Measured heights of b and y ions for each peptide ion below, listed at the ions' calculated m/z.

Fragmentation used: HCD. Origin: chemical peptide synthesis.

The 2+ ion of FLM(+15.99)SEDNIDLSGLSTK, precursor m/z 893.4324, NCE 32
147.11 16 y1
248.16 19 y2
261.16 49 b2
335.19 57 y3
408.20 39 b3
448.28 13 y4
495.23 5 b4
505.30 51 y5
592.33 75 y6
624.27 5 b5
705.41 55 y7
739.30 6 b6
763.36 2 y14 2+
820.44 100 y8
853.34 7 b7
933.53 34 y9
966.42 4 b8
1047.57 36 y10
1162.59 65 y11
1291.64 30 y12
1378.67 76 y13
1525.71 15 y14

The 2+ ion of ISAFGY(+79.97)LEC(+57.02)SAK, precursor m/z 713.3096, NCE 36
147.11 11 y1
201.12 21 b2
218.15 8 y2
272.16 9 b3
305.18 20 y3
465.21 51 y4
504.20 6 y8 2+
577.73 25 y9 2+
594.26 34 y5
707.34 36 y6
719.28 2 b6
950.37 23 y7
1007.39 100 y8
1154.46 32 y9
1225.50 13 y10
1312.53 13 y11

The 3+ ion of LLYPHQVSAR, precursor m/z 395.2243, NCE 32
175.12 9 y1
227.18 8 b2
246.16 2 y2
333.19 11 y3
349.19 100 y6 2+
397.72 60 y7 2+
432.26 28 y4
479.25 7 y8 2+
560.32 61 y5
697.37 23 y6
794.43 21 y7

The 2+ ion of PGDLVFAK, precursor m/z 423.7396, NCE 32
147.11 98 y1
155.08 30 b2
218.15 64 y2
270.11 100 b3
365.22 93 y3
383.19 63 b4
464.29 20 y4
482.26 37 b5
577.37 24 y5
629.33 8 b6
692.40 23 y6
700.37 5 b7
749.42 99 y7

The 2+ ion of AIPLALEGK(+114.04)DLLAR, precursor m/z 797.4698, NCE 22
175.12 2 y1
185.13 1 b2
246.16 3 y2
282.18 3 b3
359.24 1 y3
395.27 2 b4
466.30 4 b5
472.32 1 y4
579.39 3 b6
587.35 2 y5
600.34 1 y10 2+
705.41 100 y12 2+
708.43 4 b7
829.49 1 y6
886.51 8 y7
1007.59 1 b9
1015.55 5 y8
1128.64 5 y9
1199.67 4 y10
1235.70 2 b11
1348.78 2 b12
1409.81 3 y12